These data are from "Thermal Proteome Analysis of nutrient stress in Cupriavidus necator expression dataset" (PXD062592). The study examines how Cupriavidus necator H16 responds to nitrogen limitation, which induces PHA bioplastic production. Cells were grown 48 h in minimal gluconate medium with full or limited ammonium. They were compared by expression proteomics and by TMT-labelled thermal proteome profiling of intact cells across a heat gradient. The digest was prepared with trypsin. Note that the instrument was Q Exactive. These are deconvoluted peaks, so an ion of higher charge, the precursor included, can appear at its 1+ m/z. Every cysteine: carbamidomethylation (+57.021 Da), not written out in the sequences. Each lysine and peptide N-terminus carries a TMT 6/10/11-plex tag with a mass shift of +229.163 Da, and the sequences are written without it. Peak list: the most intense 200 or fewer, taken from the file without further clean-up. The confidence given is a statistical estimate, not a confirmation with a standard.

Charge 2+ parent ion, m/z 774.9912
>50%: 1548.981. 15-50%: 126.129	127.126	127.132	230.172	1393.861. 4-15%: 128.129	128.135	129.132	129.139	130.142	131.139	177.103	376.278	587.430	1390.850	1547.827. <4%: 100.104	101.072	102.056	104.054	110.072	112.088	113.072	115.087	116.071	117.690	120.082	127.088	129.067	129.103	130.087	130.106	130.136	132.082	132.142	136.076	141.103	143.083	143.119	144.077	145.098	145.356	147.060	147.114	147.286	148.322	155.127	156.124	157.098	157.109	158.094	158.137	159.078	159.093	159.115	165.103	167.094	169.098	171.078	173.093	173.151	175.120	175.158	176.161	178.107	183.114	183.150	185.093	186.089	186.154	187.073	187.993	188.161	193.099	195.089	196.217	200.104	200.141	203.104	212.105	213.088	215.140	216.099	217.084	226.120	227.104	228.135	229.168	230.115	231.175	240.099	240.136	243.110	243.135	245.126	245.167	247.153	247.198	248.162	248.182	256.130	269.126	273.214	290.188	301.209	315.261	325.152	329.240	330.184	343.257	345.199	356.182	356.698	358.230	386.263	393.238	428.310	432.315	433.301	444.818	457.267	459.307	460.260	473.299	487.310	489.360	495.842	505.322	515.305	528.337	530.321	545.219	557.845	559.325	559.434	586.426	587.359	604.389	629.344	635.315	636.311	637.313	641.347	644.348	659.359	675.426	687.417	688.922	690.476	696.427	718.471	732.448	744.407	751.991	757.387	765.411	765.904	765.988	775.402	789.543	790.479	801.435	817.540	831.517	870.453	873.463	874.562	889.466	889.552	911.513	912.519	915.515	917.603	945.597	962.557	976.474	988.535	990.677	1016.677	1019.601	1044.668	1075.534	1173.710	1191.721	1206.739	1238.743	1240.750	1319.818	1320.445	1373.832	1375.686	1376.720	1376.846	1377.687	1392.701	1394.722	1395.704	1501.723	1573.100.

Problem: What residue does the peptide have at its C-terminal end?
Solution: K = lysine.

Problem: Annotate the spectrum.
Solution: y1 +K 376.278, y2 +E 505.322, y3 +V 604.389, y4 +A 675.426, y5 +G 732.448, y6 +V 831.517, y7 +M 962.557, b1 +K 587.430, b2 +M 718.471, b3 +V 817.540, b4 +G 874.562, b5 +A 945.597, b5++ 473.299, b6 +V 1044.668, b7 +E 1173.710, b7++ 587.359, y2-H2O 487.310, a1 559.434, a2 690.476, a3 789.543, a5 917.603, a6 1016.677, prec-H2O++ 765.988, prec 1548.981, imm E 102.056, imm M 104.054, cleaved tag 230.172, reporter ion 126.129, reporter ion 127.126, reporter ion 127.132, reporter ion 128.129, reporter ion 128.135, reporter ion 129.132, reporter ion 129.139, reporter ion 130.136, reporter ion 130.142, reporter ion 131.139, reporter ion iso1 132.142, cleaved tag iso1 231.175

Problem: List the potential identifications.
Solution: KMVGAVEK - 99%

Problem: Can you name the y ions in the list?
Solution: y1, y2, y3, y4, y5, y6 and y7.

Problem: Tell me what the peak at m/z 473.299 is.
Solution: Peak at m/z 473.299, assigned b5++: the first 5 residues (KMVGA), charge 2+.

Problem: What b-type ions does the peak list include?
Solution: b1, b2, b3, b4, b5, b6 and b7.